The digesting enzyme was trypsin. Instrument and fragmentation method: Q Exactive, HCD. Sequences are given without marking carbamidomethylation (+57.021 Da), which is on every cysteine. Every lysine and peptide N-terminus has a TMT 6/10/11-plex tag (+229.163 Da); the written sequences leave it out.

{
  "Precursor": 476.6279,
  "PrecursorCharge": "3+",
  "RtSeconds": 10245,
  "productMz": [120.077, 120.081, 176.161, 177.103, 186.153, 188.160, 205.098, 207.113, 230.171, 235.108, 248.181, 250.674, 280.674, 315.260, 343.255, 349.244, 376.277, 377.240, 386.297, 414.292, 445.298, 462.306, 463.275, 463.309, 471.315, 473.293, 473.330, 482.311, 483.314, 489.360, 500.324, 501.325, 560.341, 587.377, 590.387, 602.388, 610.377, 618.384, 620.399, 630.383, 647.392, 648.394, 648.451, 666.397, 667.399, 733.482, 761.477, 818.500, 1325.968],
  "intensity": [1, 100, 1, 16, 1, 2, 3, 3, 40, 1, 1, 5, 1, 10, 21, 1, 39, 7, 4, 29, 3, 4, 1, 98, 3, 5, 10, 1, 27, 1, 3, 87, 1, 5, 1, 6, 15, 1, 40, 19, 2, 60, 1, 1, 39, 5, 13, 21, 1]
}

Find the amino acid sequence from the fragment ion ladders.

The precursor at m/z 476.6279 with charge 3+ has a neutral mass of 1426.862 Da.

y series from the C-terminal end, starting value H2O + H+ (19.018):
y1 376.277: +357.259 = K(+229.16)
y2 463.309: +87.032 = S
y3 610.377: +147.068 = F
y4 667.399: +57.022 = G
Between the last y ion and the whole peptide (MH+): 760.47 = an unassigned stretch

b ions, from the N-terminus, starting at a proton (1.007):
b1 343.255: +342.248 = L/I with the terminal +229.16
b2 414.292: +71.037 = A
b3 501.325: +87.033 = S
b4 648.394: +147.069 = F
b5 761.477: +113.083 = L/I
b6 818.500: +57.023 = G
From the last b ion to the whole peptide (MH+, less water): 591.36 = an unassigned stretch

The peptide comes out as LASFLGFSK, calculated mass 1426.859 Da. The masses do not tell L from I, so that choice is not read from the ladders.

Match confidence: 99%
Fragment ions:
imm(F) 120.081
internal-GF-28 177.103
internal-GF 205.098
internal-SF-28 207.113
tag ion 230.171
internal-SF 235.108
a1 315.260
b1 343.255
y1 376.277
a2 386.297
b2 414.292
y2-18 445.298
y2 463.309
a3 473.330
b3-18 483.314
b3 501.325
y3 610.377
a4 620.399
b4-18 630.383
b4 648.394
y4 667.399
a5 733.482
b5 761.477
b6 818.500